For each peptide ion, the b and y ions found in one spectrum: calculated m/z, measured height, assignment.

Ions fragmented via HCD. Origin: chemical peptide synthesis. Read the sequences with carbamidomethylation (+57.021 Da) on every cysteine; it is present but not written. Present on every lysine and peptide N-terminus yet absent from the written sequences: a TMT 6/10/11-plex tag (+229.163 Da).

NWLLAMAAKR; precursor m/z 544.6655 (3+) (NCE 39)
175.119 999 y1
266.692 50 y2 2+
302.211 60 y3 2+
337.729 80 y4 2+
344.213 559 b1
403.249 120 y5 2+
438.768 170 y6 2+
495.310 230 y7 2+
530.292 779 b2
532.377 40 y2
551.852 320 y8 2+
603.414 100 y3
643.377 879 b3
644.892 509 y9 2+
674.451 180 y4
729.439 549 b9 2+
756.461 509 b4
805.492 180 y5
827.498 480 b5
876.529 300 y6
958.538 60 b6
989.613 200 y7
1029.575 50 b7
1102.697 60 y8
1288.776 30 y9

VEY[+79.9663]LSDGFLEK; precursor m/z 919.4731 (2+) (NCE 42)
329.239 649 b1
376.276 999 y1
458.281 979 b2
505.318 310 y2
618.402 220 y3
701.311 420 b3
765.471 70 y4
814.395 160 b4
822.492 450 y5
901.427 120 b5
937.519 90 y6
1016.454 280 b6
1024.551 140 y7
1073.475 110 b7
1220.544 80 b8

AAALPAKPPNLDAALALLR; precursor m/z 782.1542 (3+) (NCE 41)
175.119 310 y1
288.203 40 y2
301.207 290 b1
372.244 430 b2
401.287 30 y3
443.282 999 b3
472.324 70 y4
541.360 709 b7 2+
556.366 829 b4
583.848 30 y11 2+
585.408 50 y5
589.887 30 b8 2+
632.375 180 y12 2+
653.418 40 b5
656.445 70 y6
695.435 80 b10 2+
724.456 100 b6
727.482 619 y7
751.977 20 b11 2+
809.490 140 b12 2+
811.004 60 y13 2+
842.509 130 y8
845.009 80 b13 2+
846.522 10 y14 2+
880.527 190 b14 2+
895.049 160 y15 2+
937.069 50 b15 2+
951.591 20 y16 2+
955.594 80 y9
972.588 30 b16 2+
1069.636 80 y10
1081.713 40 b7
1166.689 220 y11
1263.742 729 y12
1692.037 10 y14
1789.090 30 y15